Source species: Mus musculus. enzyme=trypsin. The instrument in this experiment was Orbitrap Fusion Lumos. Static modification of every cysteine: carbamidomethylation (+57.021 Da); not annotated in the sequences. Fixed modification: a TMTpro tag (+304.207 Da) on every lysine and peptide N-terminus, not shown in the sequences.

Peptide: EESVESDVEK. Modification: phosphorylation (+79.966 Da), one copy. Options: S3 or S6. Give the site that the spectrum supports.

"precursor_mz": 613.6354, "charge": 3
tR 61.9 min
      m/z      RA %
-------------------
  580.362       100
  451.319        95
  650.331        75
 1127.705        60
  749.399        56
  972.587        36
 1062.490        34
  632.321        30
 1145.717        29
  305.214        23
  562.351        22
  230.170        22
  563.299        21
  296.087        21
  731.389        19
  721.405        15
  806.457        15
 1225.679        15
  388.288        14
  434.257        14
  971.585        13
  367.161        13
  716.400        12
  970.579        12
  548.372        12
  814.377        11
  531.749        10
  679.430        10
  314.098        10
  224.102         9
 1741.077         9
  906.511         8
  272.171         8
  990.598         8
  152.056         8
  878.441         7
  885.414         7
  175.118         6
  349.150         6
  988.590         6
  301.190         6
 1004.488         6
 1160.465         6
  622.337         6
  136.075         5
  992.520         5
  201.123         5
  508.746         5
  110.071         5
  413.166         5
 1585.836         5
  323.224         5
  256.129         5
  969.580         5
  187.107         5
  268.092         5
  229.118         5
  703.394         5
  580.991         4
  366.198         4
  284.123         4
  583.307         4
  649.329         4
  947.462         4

Modification site S6, peptide EESVES(ph)DVEK. Ion(s) b3 at 650.331, b4 at 749.399 and b5 at 878.441: match for S6, no match for S3.

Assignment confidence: 0.99
Fragment matches: 580.362 y2, 451.319 y1, 650.331 b3, 749.399 b4, 1062.490 b7-H3PO4, 632.321 b3-H2O, 305.214 whole tag, 562.351 y2-H2O, 563.299 b2, 731.389 b4-H2O, 721.405 a4, 434.257 b1, 679.430 y3, 878.441 b5, 1160.465 b7, 622.337 a3, 992.520 y6-H3PO4, 201.123 int VE-CO, 187.107 int SV, 229.118 int VE, 947.462 b6-H3PO4